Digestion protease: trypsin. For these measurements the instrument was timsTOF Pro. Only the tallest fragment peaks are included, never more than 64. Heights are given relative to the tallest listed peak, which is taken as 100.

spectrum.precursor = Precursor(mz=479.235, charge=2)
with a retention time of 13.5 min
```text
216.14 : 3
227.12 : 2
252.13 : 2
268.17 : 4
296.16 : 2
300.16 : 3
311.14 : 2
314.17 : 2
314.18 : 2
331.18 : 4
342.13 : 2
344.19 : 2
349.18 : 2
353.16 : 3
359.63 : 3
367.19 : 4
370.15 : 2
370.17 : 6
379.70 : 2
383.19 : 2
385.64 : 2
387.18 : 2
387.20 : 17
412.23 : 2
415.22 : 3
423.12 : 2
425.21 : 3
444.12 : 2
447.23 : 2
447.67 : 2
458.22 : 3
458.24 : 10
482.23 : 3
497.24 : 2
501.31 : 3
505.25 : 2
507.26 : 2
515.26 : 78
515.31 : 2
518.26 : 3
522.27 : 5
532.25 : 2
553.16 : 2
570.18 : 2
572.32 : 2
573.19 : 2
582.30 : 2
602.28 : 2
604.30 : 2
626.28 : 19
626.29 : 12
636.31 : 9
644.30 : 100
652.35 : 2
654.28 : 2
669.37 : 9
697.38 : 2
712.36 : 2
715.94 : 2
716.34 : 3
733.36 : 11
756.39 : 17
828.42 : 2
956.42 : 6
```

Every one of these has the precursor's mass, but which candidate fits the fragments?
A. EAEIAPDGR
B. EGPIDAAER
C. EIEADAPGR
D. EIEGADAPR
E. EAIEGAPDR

Result: E, EAIEGAPDR.

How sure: 99%
Peak labels: 644.30 y6, 515.26 y5, 626.28 y6-H2O, 387.20 y3, 458.24 y4, 370.17 y3-NH3, 482.23 b5-H2O, 300.16 int. IEG, 425.21 b4-H2O, 828.42 y8, 314.17 b3, 296.16 b3-H2O, 497.24 y5-H2O